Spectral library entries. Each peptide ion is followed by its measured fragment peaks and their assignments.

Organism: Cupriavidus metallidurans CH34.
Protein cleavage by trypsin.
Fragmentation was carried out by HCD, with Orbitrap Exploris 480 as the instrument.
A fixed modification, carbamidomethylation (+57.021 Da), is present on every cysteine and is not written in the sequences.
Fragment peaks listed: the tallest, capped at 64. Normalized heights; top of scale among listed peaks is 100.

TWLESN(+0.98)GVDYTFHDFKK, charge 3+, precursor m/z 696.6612
m/z: 157.098 | I: 6.1 (internal GV)
m/z: 159.077 | I: 5.2
m/z: 159.092 | I: 21.1 (Imm-W)
m/z: 169.097 | I: 5.5
m/z: 171.113 | I: 4.9
m/z: 175.119 | I: 10.6
m/z: 183.150 | I: 6.2
m/z: 185.166 | I: 8.0
m/z: 186.088 | I: 6.7
m/z: 187.087 | I: 33.0
m/z: 187.106 | I: 5.7
m/z: 197.128 | I: 5.8
m/z: 199.070 | I: 5.7
m/z: 200.140 | I: 5.4
m/z: 201.124 | I: 5.9
m/z: 215.139 | I: 30.8 (internal LE-CO)
m/z: 223.107 | I: 5.7
m/z: 226.119 | I: 5.4
m/z: 243.135 | I: 28.4 (internal LE)
m/z: 244.132 | I: 5.5
m/z: 253.094 | I: 8.8 (internal HD)
m/z: 260.086 | I: 7.5 (internal SN(+0.98)G)
m/z: 260.139 | I: 100.0 (a2)
m/z: 272.123 | I: 6.4 (internal N(+0.98)GV)
m/z: 272.174 | I: 5.8
m/z: 275.208 | I: 9.1 (y2)
m/z: 276.172 | I: 5.6 (internal FK)
m/z: 288.134 | I: 80.4 (b2)
m/z: 293.113 | I: 8.6
m/z: 331.163 | I: 8.2
m/z: 371.120 | I: 5.2
m/z: 387.152 | I: 7.7 (internal N(+0.98)GVD)
m/z: 400.160 | I: 8.3 (internal FHD)
m/z: 422.277 | I: 12.5 (y3)
m/z: 424.180 | I: 5.0
m/z: 485.284 | I: 10.5
m/z: 528.252 | I: 5.6
m/z: 537.307 | I: 12.4 (y4)
m/z: 547.238 | I: 5.2
m/z: 664.275 | I: 8.5
m/z: 674.360 | I: 15.4 (y5)
m/z: 678.835 | I: 11.6 (y11(2+))
m/z: 736.352 | I: 11.7 (y12(2+))
m/z: 736.843 | I: 6.4
m/z: 779.864 | I: 10.2 (y13(2+))
m/z: 780.358 | I: 13.2
m/z: 821.422 | I: 15.2 (y6)
m/z: 835.880 | I: 5.9 (y14-NH3(2+))
m/z: 844.896 | I: 4.9
m/z: 922.488 | I: 17.8 (y7)
m/z: 923.472 | I: 6.1
m/z: 939.438 | I: 6.1
m/z: 955.521 | I: 7.6
m/z: 1054.458 | I: 6.3
m/z: 1085.543 | I: 15.9 (y8)
m/z: 1137.429 | I: 5.1
m/z: 1182.539 | I: 5.3
m/z: 1200.572 | I: 21.6 (y9)
m/z: 1202.565 | I: 5.9
m/z: 1299.641 | I: 5.1 (y10)
m/z: 1356.651 | I: 9.3 (y11)
m/z: 1471.700 | I: 6.8 (y12)
m/z: 1558.722 | I: 7.2 (y13)
m/z: 1559.713 | I: 8.5 (y13 isotope)
Confidence: 0.99

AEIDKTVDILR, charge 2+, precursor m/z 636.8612
m/z: 136.076 | I: 64.3
m/z: 143.118 | I: 13.1
m/z: 147.113 | I: 20.1
m/z: 155.082 | I: 11.6
m/z: 158.092 | I: 23.0 (y1-NH3)
m/z: 169.097 | I: 9.7
m/z: 169.133 | I: 10.3
m/z: 171.113 | I: 11.4
m/z: 173.092 | I: 44.6 (a2)
m/z: 173.128 | I: 68.9 (internal TV-CO)
m/z: 175.119 | I: 61.8 (y1)
m/z: 183.113 | I: 11.1 (internal TV-H2O)
m/z: 185.129 | I: 10.2
m/z: 186.087 | I: 11.2
m/z: 187.143 | I: 11.4
m/z: 197.129 | I: 15.4
m/z: 199.180 | I: 16.2
m/z: 201.087 | I: 100.0 (b2)
m/z: 201.123 | I: 38.5 (internal TV)
m/z: 207.124 | I: 11.0
m/z: 209.093 | I: 10.2
m/z: 213.087 | I: 15.4
m/z: 215.139 | I: 12.2
m/z: 226.118 | I: 25.3
m/z: 228.135 | I: 15.6
m/z: 229.118 | I: 14.0 (internal ID)
m/z: 230.114 | I: 21.0
m/z: 233.129 | I: 16.7
m/z: 235.118 | I: 14.6
m/z: 235.145 | I: 12.0
m/z: 240.098 | I: 8.6
m/z: 244.094 | I: 10.0
m/z: 244.129 | I: 23.7 (internal DK)
m/z: 244.162 | I: 8.8
m/z: 261.123 | I: 9.7
m/z: 263.138 | I: 16.1
m/z: 322.189 | I: 9.4
m/z: 401.286 | I: 43.7 (y3)
m/z: 409.221 | I: 18.5
m/z: 422.766 | I: 16.5 (y7(2+))
m/z: 480.282 | I: 12.6 (y8(2+))
m/z: 500.349 | I: 11.5
m/z: 508.250 | I: 9.4
m/z: 516.314 | I: 18.7 (y4)
m/z: 523.265 | I: 9.6
m/z: 536.823 | I: 14.1 (y9(2+))
m/z: 538.239 | I: 11.2
m/z: 566.235 | I: 10.5
m/z: 615.383 | I: 40.9 (y5)
m/z: 627.862 | I: 11.1 (parent-H2O(2+))
m/z: 640.340 | I: 21.9
m/z: 716.431 | I: 96.9 (y6)
m/z: 768.384 | I: 12.3
m/z: 839.401 | I: 23.8
m/z: 844.529 | I: 45.1 (y7)
m/z: 886.499 | I: 24.3
m/z: 887.486 | I: 10.5
m/z: 901.467 | I: 10.2
m/z: 941.541 | I: 10.7 (y8-H2O)
m/z: 959.549 | I: 91.9 (y8)
m/z: 990.536 | I: 9.0
m/z: 991.538 | I: 21.3
m/z: 1071.573 | I: 22.1
m/z: 1072.618 | I: 41.7
Confidence: 0.99

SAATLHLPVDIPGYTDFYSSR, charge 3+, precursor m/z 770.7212
m/z: 159.077 | I: 15.2 (b2)
m/z: 171.114 | I: 6.8
m/z: 175.119 | I: 12.2 (y1)
m/z: 181.097 | I: 13.1
m/z: 199.108 | I: 10.3
m/z: 245.125 | I: 7.3 (y2-NH3)
m/z: 251.150 | I: 13.2 (internal LH)
m/z: 280.170 | I: 6.1
m/z: 290.149 | I: 5.7
m/z: 312.154 | I: 6.1 (internal PVD)
m/z: 313.151 | I: 7.7 (b4-H2O)
m/z: 318.145 | I: 13.7 (internal PGY)
m/z: 332.159 | I: 8.2 (y3-NH3)
m/z: 333.178 | I: 5.9
m/z: 349.178 | I: 13.8 (y3)
m/z: 369.006 | I: 5.7
m/z: 375.164 | I: 6.6
m/z: 401.181 | I: 7.1
m/z: 419.199 | I: 6.9
m/z: 471.243 | I: 6.0
m/z: 494.266 | I: 7.7 (b10-H2O(2+))
m/z: 512.245 | I: 22.8 (y4)
m/z: 534.217 | I: 12.3 (internal PGYTD)
m/z: 536.316 | I: 10.1
m/z: 545.256 | I: 30.2
m/z: 553.309 | I: 21.9 (a6)
m/z: 562.292 | I: 12.8
m/z: 581.304 | I: 53.3 (b6)
m/z: 587.761 | I: 8.3 (y10-H2O(2+))
m/z: 596.766 | I: 45.6 (y10(2+))
m/z: 658.344 | I: 20.0
m/z: 659.314 | I: 66.3 (y5)
m/z: 666.394 | I: 22.5 (a7)
m/z: 675.365 | I: 7.0
m/z: 676.366 | I: 12.5 (b7-H2O)
m/z: 694.387 | I: 97.7 (b7)
m/z: 773.374 | I: 6.9
m/z: 774.346 | I: 44.5 (y6)
m/z: 822.413 | I: 17.9
m/z: 847.462 | I: 15.1
m/z: 874.416 | I: 17.3
m/z: 875.391 | I: 63.0 (y7)
m/z: 890.525 | I: 9.0
m/z: 973.486 | I: 17.2
m/z: 1005.530 | I: 77.5 (b10)
m/z: 1038.462 | I: 28.2 (y8)
m/z: 1040.510 | I: 18.3
m/z: 1072.526 | I: 10.1
m/z: 1077.444 | I: 7.8 (y9-H2O)
m/z: 1095.474 | I: 88.1 (y9)
m/z: 1118.614 | I: 19.3 (b11)
m/z: 1174.554 | I: 9.5
m/z: 1175.520 | I: 7.5
m/z: 1192.523 | I: 100.0 (y10)
m/z: 2086.152 | I: 6.5
Confidence: 0.99